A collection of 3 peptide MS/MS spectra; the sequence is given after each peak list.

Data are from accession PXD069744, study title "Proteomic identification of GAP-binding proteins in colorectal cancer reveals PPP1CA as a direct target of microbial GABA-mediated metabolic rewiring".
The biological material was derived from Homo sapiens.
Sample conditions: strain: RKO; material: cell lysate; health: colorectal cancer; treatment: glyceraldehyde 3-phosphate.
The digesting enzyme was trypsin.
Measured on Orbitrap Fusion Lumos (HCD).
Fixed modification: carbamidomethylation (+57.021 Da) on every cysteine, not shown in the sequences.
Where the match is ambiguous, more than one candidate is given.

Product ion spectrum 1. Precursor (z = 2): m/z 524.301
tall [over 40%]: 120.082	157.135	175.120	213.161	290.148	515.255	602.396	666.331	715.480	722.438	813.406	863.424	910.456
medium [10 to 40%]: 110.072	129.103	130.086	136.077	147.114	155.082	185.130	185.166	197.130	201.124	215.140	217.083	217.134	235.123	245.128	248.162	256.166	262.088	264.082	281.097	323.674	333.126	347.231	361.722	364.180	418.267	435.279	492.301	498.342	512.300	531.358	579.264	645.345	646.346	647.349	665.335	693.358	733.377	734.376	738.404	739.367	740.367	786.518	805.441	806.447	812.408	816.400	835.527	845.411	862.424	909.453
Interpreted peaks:
602.396	y6+
715.480	y7+
786.518	y8+
129.103	y1-H2O+
262.088	b3+
147.114	y1+
248.162	y2+
418.267	y4+
333.126	b4+
492.301	precursor-CH4SO++
347.231	y3+
531.358	y5+
130.086	y1-NH3+
What it could be: {"GGM[Oxidation]ALALAVTK": 0.99}
Modified residues: oxidation on M3 | Calculated monoisotopic mass: 1046.5794 Da | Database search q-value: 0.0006 | From protein: RNA-binding protein RO60 (RO60, P10155)

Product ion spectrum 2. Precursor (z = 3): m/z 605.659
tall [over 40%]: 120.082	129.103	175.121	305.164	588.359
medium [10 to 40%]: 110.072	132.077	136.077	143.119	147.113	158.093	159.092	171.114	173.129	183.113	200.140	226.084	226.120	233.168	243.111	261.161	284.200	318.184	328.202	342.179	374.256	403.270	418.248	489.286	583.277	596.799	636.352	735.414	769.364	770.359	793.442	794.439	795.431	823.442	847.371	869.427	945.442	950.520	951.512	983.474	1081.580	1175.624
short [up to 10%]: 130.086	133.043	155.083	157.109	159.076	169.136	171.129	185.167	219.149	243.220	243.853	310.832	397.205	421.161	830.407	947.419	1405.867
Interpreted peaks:
175.121	y1+
120.082	immonium F
284.200	internal-VAL
374.256	y3+
950.520	y8+
243.111	b2+
158.093	y1-NH3+
1175.624	y10+
636.352	y5+
735.414	y6+
226.084	b2-NH3+
342.179	b3+
489.286	y4+
157.109	y1-H2O+
What it could be: {"NQVALNPQNTVFDAKR": 0.99}
Modified residues: none | Calculated monoisotopic mass: 1813.9435 Da | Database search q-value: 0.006 | From protein: Heat shock 70 kDa protein 1A (HSPA1A, P0DMV8)

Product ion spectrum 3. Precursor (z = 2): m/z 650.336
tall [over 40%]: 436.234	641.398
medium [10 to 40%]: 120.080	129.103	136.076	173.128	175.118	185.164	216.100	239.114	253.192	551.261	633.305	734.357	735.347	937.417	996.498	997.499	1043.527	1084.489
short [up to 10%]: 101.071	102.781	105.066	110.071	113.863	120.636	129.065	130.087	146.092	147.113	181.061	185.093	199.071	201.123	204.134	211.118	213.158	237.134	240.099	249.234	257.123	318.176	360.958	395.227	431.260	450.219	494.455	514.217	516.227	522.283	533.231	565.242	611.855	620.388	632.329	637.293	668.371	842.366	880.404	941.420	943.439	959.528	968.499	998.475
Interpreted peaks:
129.103	y1-H2O+
1043.527	y10+
239.114	b2-H2O+
147.113	y1+
318.176	y3+
431.260	y4+
257.123	b2+
240.099	b2-NH3+
204.134	y2+
130.087	y1-NH3+
101.071	a1+
What it could be: {"QQPDTEAVLNGK": 0.85}
Modified residues: none | Calculated monoisotopic mass: 1298.6466 Da | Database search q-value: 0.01 | From protein: Methylosome subunit pICln (CLNS1A, P54105)